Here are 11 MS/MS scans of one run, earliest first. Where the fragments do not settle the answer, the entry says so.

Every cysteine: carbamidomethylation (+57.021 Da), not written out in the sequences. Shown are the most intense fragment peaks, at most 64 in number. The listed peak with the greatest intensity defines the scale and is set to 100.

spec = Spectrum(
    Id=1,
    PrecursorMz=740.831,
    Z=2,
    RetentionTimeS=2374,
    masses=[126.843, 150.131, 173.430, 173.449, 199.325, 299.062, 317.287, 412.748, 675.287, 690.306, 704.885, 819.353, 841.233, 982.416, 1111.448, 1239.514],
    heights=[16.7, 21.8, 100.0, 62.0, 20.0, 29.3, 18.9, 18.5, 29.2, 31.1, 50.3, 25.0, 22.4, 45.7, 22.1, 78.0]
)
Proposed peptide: IQQEYEEEQER (0.99)
Modified residues: none; Chemical formula: C61H93N17O26; Explained intensity: 39%; Source protein: Centrosome and spindle pole associated protein 1 (Cspp1, B2RX88)
Marked peaks: {"y_5": 690.306, "y_6": 819.353, "y_7": 982.416, "y_8": 1111.448, "y_9": 1239.514, "y_10-H2O^2": 675.287}

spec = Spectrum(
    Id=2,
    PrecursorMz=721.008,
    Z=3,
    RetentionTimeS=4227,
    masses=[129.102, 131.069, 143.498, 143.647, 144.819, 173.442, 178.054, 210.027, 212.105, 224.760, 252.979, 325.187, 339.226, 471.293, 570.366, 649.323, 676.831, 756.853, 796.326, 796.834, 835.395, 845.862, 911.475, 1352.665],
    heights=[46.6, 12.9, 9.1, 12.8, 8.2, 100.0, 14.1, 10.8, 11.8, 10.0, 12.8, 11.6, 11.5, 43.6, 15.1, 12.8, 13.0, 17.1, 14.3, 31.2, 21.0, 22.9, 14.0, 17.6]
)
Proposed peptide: KYEDICPSTHNMDVPNIK (0.60)
Marked peaks: {"y_4": 471.293, "y_5": 570.366, "y_12": 1352.665, "y_12^2": 676.831, "y_13^2": 756.853, "b_5": 649.323, "b_13^2": 796.326, "b_14^2": 845.862, "y_1-H2O": 129.102, "internal PNI": 325.187}

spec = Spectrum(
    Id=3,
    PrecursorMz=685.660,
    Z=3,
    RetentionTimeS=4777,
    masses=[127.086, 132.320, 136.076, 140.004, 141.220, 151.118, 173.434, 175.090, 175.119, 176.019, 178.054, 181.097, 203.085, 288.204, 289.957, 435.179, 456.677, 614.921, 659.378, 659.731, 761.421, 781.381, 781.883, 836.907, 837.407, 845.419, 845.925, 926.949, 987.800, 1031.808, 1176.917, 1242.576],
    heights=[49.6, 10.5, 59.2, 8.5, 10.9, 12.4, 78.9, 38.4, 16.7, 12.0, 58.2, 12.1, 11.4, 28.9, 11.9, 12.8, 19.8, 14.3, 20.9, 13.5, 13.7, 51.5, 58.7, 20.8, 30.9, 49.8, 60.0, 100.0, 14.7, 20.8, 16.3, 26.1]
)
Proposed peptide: AMYQYRPQNEDELELR (0.90)
Modified residues: none; Chemical formula: C88H135N25O30S; Explained intensity: 57%; Source protein: Vinexin (Sorbs3, Q9R1Z8)
Marked peaks: {"y_1": 175.119, "y_2": 288.204, "y_5": 659.378, "y_12^2": 781.381, "y_13^2": 845.419, "y_14^2": 926.949, "b_2": 203.085, "y_13-NH3^2": 836.907, "a_2": 175.090, "imm Y": 136.076, "y_12^2 iso1": 781.883, "y_13-NH3^2 iso1": 837.407, "y_13^2 iso1": 845.925}

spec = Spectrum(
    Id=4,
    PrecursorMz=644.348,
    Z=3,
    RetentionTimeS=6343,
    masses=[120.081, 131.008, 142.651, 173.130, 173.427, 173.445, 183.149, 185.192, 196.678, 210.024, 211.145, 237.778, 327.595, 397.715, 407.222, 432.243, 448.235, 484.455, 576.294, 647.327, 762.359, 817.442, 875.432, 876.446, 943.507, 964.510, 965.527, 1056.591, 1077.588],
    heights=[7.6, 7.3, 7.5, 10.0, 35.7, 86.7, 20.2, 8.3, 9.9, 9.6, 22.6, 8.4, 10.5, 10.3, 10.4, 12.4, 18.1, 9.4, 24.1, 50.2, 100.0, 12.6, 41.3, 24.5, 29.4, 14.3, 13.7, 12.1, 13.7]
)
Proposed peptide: TKVTVLEGDILDAQCLR (0.90)
Modified residues: only the fixed ones; Chemical formula: C82H143N23O28S; Explained intensity: 43%; Source protein: 3 beta-hydroxysteroid dehydrogenase/Delta 5-->4-isomerase type 1 (Hsd3b1, P24815)
Marked peaks: {"y_3": 448.235, "y_4": 576.294, "y_5": 647.327, "y_6": 762.359, "y_7": 875.432, "b_9": 943.507, "b_10": 1056.591}

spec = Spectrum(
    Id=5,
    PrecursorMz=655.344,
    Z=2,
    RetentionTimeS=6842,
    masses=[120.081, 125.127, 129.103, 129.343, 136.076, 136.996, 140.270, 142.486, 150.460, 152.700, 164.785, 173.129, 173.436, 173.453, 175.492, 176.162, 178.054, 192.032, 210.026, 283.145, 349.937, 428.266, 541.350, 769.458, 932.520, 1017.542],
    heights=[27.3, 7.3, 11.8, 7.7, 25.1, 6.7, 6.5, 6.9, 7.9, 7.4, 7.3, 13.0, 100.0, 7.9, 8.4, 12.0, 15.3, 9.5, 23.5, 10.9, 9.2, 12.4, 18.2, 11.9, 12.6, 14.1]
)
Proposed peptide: VDYYEVLGVPR (0.90)
Modified residues: none; Chemical formula: C61H92N14O18; Explained intensity: 20%; Source protein: DnaJ homolog subfamily B member 3 (Dnajb3, O35723)
Marked peaks: {"y_4": 428.266, "y_5": 541.350, "y_7": 769.458, "y_8": 932.520, "imm Y": 136.076}

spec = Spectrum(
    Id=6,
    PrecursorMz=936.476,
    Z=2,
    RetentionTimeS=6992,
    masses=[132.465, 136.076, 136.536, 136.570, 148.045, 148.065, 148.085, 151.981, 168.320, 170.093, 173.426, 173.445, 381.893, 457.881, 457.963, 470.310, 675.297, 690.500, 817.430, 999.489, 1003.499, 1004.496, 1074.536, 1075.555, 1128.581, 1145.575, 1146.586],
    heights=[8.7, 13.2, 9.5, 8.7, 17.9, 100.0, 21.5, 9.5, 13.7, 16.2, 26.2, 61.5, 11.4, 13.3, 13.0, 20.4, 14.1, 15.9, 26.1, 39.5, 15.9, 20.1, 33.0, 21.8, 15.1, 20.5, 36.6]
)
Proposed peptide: GVQGASNLAAWSMEPVVR (0.90)
Modified residues: none; Chemical formula: C81H130N24O25S; Explained intensity: 22%; Source protein: Perilipin-1 (Plin1, Q8CGN5)
Marked peaks: {"y_4": 470.310, "y_7": 817.430, "y_8": 1003.499, "y_9": 1074.536, "y_10": 1145.575, "y_8 iso1": 1004.496}

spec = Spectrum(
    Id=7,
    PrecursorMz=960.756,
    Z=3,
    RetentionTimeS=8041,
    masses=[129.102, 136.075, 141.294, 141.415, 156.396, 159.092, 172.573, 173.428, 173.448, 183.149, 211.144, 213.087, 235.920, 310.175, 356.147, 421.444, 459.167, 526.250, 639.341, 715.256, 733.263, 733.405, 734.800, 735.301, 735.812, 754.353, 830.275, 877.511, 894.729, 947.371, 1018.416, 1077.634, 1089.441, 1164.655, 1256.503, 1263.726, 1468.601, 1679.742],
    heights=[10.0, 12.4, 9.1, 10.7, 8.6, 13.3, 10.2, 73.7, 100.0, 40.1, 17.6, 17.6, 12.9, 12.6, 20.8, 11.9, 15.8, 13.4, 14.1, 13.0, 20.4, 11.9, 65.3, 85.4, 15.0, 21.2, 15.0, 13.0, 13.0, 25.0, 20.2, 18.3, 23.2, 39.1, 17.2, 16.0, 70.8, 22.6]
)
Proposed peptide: EMVEEDVDAALPLPDEDEEDLSEYK (0.90)
Modified residues: none; Chemical formula: C122H186N26O52S; Explained intensity: 45%; Source protein: Unconventional myosin-VIIa (Myo7a, P97479)
Marked peaks: {"y_2": 310.175, "y_4": 526.250, "y_5": 639.341, "y_6": 754.353, "y_10": 1256.503, "y_12": 1468.601, "y_12^2": 734.800, "b_6": 733.263, "b_8": 947.371, "b_9": 1018.416, "b_10": 1089.441, "y_1-H2O": 129.102, "b_6-H2O": 715.256, "imm Y": 136.075, "y_12^2 iso1": 735.301}

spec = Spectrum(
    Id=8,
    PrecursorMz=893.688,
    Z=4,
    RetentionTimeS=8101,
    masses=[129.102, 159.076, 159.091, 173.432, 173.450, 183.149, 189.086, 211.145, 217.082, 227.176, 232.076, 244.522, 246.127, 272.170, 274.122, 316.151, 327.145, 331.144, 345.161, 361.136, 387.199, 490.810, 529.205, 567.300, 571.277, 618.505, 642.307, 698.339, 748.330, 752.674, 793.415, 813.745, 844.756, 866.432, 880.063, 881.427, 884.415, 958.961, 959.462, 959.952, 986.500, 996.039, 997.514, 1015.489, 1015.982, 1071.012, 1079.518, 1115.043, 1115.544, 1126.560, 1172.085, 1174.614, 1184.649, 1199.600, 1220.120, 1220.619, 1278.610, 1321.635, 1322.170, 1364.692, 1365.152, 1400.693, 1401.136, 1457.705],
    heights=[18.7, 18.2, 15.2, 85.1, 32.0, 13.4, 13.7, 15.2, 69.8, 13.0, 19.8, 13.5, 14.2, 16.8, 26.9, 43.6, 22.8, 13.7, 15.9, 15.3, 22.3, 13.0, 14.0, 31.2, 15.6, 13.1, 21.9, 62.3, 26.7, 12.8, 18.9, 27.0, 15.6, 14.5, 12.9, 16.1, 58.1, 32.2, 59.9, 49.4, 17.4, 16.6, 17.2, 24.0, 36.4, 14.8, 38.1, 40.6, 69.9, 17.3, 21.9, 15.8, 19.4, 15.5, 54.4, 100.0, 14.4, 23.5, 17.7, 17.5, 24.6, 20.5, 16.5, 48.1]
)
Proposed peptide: SEVACLLASSDPLAQISEDKPYAELWMGTHPR (0.90)
Modified residues: only the fixed ones; Chemical formula: C156H243N41O51S2; Explained intensity: 56%; Source protein: Mannose-6-phosphate isomerase (Mpi, Q924M7)
Marked peaks: {"y_2": 272.170, "y_5": 567.300, "y_6": 698.339, "y_7": 884.415, "y_8": 997.514, "y_9": 1126.560, "y_12": 1457.705, "y_13^2": 793.415, "y_16^2": 958.961, "y_17^2": 1015.489, "y_18^2": 1079.518, "y_19^2": 1115.043, "y_21^2": 1220.120, "y_21^3": 813.745, "b_2": 217.082, "b_3": 316.151, "y_18-NH3^2": 1071.012, "b_5-H2O": 529.205, "a_2": 189.086, "internal VAC": 331.144, "internal ACL": 345.161, "internal ASSD": 361.136, "imm W": 159.091, "y_16^2 iso1": 959.462, "y_17^2 iso1": 1015.982, "y_19^2 iso1": 1115.544, "y_21^2 iso1": 1220.619}

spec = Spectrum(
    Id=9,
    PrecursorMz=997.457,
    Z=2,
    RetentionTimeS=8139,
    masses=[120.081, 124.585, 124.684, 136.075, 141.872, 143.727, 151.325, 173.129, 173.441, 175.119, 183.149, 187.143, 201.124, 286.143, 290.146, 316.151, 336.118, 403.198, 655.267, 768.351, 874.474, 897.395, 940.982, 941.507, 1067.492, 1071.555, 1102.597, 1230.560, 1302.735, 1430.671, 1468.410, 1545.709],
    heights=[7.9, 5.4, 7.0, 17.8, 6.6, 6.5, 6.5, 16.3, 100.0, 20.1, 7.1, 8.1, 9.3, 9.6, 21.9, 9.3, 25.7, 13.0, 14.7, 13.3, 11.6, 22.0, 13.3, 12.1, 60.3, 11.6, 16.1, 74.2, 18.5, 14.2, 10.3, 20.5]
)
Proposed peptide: YDGIDSIYGLELYSDDR (0.99)
Modified residues: none; Chemical formula: C88H128N20O33; Explained intensity: 56%
Marked peaks: {"y_1": 175.119, "y_2": 290.146, "y_5": 655.267, "y_6": 768.351, "y_7": 897.395, "y_9": 1067.492, "y_10": 1230.560, "y_12": 1430.671, "y_13": 1545.709, "b_3": 336.118, "internal SI-CO": 173.129, "internal SI": 201.124, "internal IDS": 316.151, "imm Y": 136.075}

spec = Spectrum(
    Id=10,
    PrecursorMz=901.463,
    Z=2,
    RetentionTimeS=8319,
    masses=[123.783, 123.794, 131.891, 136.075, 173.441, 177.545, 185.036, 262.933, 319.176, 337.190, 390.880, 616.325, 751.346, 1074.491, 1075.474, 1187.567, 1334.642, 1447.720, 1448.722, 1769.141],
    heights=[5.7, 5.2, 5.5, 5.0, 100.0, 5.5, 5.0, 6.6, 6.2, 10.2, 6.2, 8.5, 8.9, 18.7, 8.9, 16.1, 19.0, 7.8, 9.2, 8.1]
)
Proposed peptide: GPSLLFLDEVDALCPR (0.90)
Modified residues: only the fixed ones; Chemical formula: C80H128N20O25S; Explained intensity: 34%; Source protein: ATPase family gene 2 protein homolog B (Afg2b, A0A7N9VSG0)
Marked peaks: {"y_5": 616.325, "y_9": 1074.491, "y_10": 1187.567, "y_11": 1334.642, "y_12": 1447.720, "b_4-H2O": 337.190, "y_12 iso1": 1448.722}

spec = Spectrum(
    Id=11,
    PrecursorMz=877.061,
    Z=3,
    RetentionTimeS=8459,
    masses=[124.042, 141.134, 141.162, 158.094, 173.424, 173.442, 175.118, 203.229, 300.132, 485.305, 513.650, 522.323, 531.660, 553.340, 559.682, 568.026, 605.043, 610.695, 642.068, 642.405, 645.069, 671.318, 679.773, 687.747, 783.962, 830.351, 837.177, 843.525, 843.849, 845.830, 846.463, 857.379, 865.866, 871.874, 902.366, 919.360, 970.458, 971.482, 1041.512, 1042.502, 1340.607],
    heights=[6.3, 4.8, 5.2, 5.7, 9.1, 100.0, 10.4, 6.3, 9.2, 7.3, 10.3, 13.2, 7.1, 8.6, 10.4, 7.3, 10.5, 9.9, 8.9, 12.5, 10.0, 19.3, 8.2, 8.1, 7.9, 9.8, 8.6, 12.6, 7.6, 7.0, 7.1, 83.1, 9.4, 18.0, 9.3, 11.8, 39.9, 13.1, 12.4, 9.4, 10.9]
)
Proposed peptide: TGSGDADDSLLEQANNAIGEYFADR (0.90)
Modified residues: none; Chemical formula: C109H165N31O45; Explained intensity: 35%; Source protein: WD repeat-containing protein 35 (Wdr35, Q8BND3)
Marked peaks: {"y_1": 175.118, "y_5": 671.318, "y_7": 857.379, "y_8": 970.458, "y_9": 1041.512, "y_12": 1340.607, "b_10": 919.360, "y_1-NH3": 158.094, "internal ANN": 300.132}

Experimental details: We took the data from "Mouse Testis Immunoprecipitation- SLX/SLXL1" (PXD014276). Sample origin: Mus musculus. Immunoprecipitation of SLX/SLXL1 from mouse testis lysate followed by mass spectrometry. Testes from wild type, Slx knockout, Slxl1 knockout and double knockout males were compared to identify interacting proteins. The sample: material: testis lysate; treatment: SLX/SLXL1 antibody immunoprecipitation. The sample was digested using trypsin. Ion dissociation was performed by HCD.